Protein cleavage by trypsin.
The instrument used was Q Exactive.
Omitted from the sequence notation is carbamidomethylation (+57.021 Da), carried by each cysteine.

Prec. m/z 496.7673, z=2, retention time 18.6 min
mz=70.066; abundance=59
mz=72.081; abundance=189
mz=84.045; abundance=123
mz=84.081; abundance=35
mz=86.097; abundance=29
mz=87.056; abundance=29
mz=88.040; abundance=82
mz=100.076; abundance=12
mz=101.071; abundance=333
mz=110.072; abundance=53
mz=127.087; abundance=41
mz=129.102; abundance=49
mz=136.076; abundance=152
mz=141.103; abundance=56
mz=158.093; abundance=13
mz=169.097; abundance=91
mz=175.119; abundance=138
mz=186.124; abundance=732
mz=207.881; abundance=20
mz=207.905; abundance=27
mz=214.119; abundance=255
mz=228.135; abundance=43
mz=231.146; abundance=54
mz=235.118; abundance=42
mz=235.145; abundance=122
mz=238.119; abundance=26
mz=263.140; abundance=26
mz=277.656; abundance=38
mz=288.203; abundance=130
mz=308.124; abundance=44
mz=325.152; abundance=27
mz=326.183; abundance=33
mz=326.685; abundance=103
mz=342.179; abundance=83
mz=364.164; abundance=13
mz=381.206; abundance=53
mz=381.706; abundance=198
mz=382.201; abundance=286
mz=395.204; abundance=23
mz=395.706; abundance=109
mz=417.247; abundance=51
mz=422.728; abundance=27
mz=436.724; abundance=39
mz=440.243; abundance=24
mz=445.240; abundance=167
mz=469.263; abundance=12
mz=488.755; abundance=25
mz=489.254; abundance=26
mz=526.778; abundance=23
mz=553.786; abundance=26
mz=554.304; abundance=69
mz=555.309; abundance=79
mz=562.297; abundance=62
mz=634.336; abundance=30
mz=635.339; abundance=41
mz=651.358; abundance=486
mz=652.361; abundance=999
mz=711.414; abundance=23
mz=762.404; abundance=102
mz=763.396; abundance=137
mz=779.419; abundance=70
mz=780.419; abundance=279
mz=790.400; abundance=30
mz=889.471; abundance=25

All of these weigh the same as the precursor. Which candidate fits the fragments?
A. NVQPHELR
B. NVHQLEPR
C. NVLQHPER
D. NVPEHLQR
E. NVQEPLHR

A: NVQPHELR. The matched b and y ions number 10 for A, 3 for B, 3 for C, 3 for D and 6 for E.

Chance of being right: 99%
Fragment ions: 175.119 y1 | 288.203 y2 | 417.247 y3 | 554.304 y4 | 277.656 y4²⁺ | 651.358 y5 | 326.183 y5²⁺ | 779.419 y6 | 214.119 b2 | 342.179 b3 | 158.093 y1-NH3 | 634.336 y5-NH3 | 381.206 y6-H2O²⁺ | 325.152 b3-NH3 | 87.056 a1 | 186.124 a2 | 228.135 int VQ | 235.118 int PH | 364.164 int PHE | 70.066 immonium P | 72.081 immonium V | 84.045 immonium E-H2O | 86.097 immonium L/I | 101.071 immonium Q | 110.072 immonium H